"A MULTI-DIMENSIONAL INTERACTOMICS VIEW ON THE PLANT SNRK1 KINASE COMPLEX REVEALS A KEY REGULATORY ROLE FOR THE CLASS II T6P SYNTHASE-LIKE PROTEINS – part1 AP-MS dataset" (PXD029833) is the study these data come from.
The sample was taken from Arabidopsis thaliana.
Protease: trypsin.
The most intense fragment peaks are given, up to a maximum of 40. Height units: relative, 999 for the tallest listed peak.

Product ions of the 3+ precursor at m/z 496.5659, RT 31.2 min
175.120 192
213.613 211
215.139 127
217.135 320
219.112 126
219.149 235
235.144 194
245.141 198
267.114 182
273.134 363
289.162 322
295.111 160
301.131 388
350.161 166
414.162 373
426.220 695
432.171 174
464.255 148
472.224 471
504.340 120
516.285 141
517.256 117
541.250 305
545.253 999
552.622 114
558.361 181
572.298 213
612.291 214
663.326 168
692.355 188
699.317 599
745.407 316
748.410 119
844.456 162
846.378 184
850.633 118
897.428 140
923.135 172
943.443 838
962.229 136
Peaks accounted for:
| m/z | ion |
|---|---|
| 175.120 | y1 |
| 289.162 | y3 |
| 426.220 | y4 |
| 213.613 | y4++ |
| 541.250 | y5 |
| 612.291 | y6 |
| 699.317 | y7 |
| 350.161 | y7++ |
| 846.378 | y8 |
| 943.443 | y9 |
| 472.224 | y9++ |
| 301.131 | b2 |
| 432.171 | b3 |
| 545.253 | b4 |
| 273.134 | b4++ |
| 414.162 | b3-H2O |
| 267.114 | int. YM-CO |
| 295.111 | int. YM |
Peptide matches:
  HYMLPFSADHGGR	0.99
Chemical formula: C66H94N20O18S | Calculated mass: 1486.6776 Da | Cleavages seen: 10 of 12 | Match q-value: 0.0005 | Organism: Arabidopsis thaliana | Order not shown by the fragments: H1-Y2